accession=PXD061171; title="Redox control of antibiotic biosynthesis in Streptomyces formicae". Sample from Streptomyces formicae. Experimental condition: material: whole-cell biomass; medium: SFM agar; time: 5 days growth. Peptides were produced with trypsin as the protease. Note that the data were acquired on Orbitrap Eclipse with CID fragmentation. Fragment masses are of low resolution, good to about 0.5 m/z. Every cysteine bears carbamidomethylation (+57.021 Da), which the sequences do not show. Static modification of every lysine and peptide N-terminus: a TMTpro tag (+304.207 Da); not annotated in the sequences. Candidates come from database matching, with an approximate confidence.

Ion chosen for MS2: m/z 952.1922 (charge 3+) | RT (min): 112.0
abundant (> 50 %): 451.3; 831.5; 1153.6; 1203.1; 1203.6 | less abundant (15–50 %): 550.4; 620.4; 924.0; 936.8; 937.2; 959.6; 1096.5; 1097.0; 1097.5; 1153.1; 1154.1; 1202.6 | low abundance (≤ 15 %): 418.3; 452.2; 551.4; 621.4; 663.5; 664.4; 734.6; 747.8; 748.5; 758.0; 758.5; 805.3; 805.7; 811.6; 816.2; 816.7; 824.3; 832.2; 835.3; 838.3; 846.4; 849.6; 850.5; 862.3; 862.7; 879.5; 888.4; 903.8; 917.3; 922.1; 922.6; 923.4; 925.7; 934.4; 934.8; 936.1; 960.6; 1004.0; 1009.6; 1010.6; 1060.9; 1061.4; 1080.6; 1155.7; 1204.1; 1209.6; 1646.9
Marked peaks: 451.3 y1 +K; 550.4 y2 +V; 663.5 y3 +L; 734.6 y4 +A; 849.6 y5 +D; 1009.6 y6 +C; 1080.6 y7 +A; 1209.6 y8 +E; 850.5 y12^2; 418.3 b1 +L; 620.4 b3 +AM; 846.4 b5 +PE; 959.6 b6 +L; 1155.7 b8 +PV; 923.4 b14^2; 1004.0 b15^2 +C; 1097.0 b17^2 +DA; 1153.1 b18^2 +L; 1202.6 b19^2 +V; 758.0 b11-18^2; 452.2 y1 iso1; 551.4 y2 iso1; 621.4 b3 iso1; 664.4 y3 iso1; 960.6 b6 iso1
Candidates:
1. LAMPELPVETFIEACDALVK, probability 99%
Elemental formula: C117[13C]14H214N24[15N]4O37S2 | Theoretical neutral mass: 2853.5517 Da | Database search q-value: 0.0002 | From protein: Branched-chain-amino-acid aminotransferase (KY5_5691, A0A291QG77) | Protein positions: 108-127 | Protein's organism: Streptomyces formicae | Observed mass: 2853.555 Da | Order not fixed by the main ion series: A2-M3, P4-E5, P7-V8, E9-I12